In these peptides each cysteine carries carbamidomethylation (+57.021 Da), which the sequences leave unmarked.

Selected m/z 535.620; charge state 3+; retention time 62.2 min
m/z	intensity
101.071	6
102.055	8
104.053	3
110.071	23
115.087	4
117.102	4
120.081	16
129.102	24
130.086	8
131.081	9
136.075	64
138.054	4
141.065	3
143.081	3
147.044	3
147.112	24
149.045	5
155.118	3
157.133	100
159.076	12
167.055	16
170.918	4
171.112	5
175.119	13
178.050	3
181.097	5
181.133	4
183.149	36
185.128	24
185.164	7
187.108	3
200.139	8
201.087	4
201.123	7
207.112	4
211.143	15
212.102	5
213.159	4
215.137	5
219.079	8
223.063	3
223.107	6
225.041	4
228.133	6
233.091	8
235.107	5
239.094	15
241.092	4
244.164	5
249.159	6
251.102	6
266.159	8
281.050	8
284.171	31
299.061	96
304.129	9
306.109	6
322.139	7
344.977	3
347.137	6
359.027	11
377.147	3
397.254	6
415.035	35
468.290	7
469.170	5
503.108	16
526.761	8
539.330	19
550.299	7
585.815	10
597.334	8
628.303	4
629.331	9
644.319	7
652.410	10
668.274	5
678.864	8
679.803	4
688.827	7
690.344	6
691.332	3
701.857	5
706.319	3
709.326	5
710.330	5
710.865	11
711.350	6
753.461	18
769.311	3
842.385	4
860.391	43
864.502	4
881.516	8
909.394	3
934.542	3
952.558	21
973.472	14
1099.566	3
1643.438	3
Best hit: AIYSAM[Oxidation]AQTLAAIHK
Probability: 0.99
Mods: oxidation on M6; Formula: C71H117N19O21S; Monoisotopic mass: 1603.8392 Da; Intensity explained: 45%; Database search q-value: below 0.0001; Source protein: Acyl-CoA dehydrogenase family member 11 (AXG93_1543s1150, A0A176VXF5); Residues whose order the peaks leave open: A1-I2
Peak assignments:
| m/z | ion |
|---|---|
| 101.071 | imm. Q |
| 104.053 | imm. M |
| 110.071 | imm. H |
| 129.102 | y1-H2O |
| 130.086 | y1-NH3 |
| 136.075 | imm. Y |
| 147.112 | y1 |
| 157.133 | a2 |
| 185.128 | b2 |
| 266.159 | y2-H2O |
| 284.171 | y2 |
| 304.129 | internal-YSA-H2O |
| 306.109 | internal-SAM[Oxidation] |
| 322.139 | internal-YSA |
| 347.137 | internal-M[Oxidation]AQ |
| 377.147 | internal-SAM[Oxidation]A |
| 397.254 | y3 |
| 468.290 | y4 |
| 539.330 | y5 |
| 550.299 | y10^2+ |
| 585.815 | y11^2+ |
| 597.334 | y12-CH4SO^2+ |
| 629.331 | y12^2+ |
| 652.410 | y6 |
| 678.864 | y13-CH4SO^2+ |
| 701.857 | y13-H2O^2+ |
| 706.319 | b7-H2O |
| 710.865 | y13^2+ |
| 753.461 | y7 |
| 864.502 | y8-NH3 |
| 881.516 | y8 |
| 934.542 | y9-H2O |
| 952.558 | y9 |

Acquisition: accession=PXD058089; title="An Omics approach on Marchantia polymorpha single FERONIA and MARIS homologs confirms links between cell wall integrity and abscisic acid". The sample was taken from Marchantia polymorpha. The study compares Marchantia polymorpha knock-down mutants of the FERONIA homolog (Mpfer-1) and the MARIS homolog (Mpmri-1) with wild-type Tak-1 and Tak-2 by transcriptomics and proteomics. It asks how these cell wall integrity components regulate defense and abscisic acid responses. Recorded for this sample: run type: fraction series; material: thallus with rhizoids; pooled conditions: Tak-1, Tak-2, Mpfer-1, Mpmri-1; extract: strong cation exchange fractionation; fraction: SCX fraction 8. The proteins were cleaved with trypsin. MS2 spectra: HCD, acquired on Q Exactive Plus.